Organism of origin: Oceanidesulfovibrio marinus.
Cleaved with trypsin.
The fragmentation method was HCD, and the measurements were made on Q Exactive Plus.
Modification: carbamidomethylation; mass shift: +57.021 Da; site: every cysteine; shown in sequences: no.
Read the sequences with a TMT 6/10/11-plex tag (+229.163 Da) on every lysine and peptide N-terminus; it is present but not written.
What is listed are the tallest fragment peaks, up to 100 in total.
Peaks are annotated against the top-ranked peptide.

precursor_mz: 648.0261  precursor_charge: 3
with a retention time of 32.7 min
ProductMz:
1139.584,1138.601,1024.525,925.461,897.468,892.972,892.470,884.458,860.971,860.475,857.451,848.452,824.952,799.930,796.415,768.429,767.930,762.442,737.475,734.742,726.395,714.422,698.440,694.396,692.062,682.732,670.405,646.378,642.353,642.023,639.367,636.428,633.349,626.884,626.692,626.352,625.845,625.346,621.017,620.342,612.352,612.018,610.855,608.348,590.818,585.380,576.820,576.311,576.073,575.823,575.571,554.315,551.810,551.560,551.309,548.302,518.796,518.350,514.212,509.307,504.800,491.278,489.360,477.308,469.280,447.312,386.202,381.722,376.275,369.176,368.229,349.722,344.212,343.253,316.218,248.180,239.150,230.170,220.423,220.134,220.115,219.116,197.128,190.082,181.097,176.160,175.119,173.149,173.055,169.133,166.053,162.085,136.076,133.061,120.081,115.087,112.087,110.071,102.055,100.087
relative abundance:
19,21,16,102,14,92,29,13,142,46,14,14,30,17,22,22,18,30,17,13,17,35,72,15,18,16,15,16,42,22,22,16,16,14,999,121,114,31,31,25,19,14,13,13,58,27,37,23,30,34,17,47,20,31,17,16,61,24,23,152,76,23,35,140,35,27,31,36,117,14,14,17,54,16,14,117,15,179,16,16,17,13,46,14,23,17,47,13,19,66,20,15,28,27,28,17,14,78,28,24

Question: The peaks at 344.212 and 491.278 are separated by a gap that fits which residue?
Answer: Gap of 147.066 observed, consistent with residue mass 147.068 for phenylalanine (F).

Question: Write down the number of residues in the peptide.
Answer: 13 amino acid residues.

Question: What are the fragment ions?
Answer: 376.28: y1 +K | 447.31: y2 +A | 518.35: y3 +A | 762.44: y5 +PM(+15.99) | 381.72: y5^2+ | 509.31: y7^2+ +VR | 726.40: y11^2+ | 799.93: y12^2+ +F | 344.21: b1 +N | 491.28: b2 +F | 548.30: b3 +G | 796.42: b5 +TF | 925.46: b6 +E | 1024.53: b7 +V | 590.82: b8^2+ +R | 698.44: y5-64 | 349.72: y5-64^2+ | 477.31: y7-64^2+ | 694.40: y11-64^2+ | 767.93: y12-64^2+ | 316.22: a1 | 897.47: a6 | 626.69: parent-64^3+ | 642.02: parent-18^3+ | 642.35: parent-17^3+ | 102.06: Imm-E | 112.09: Imm-R-17 | 120.08: Imm-F | 230.17: intact tag | 768.43: y12-64^2+ M+1

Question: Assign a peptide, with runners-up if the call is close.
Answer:
1. NFGTFEVRPM(+15.99)AAK | 0.99

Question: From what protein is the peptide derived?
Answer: HU family DNA-binding protein (DQK91_09315, A0A6P1ZGJ5), residues 47 to 59.

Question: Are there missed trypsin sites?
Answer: None present.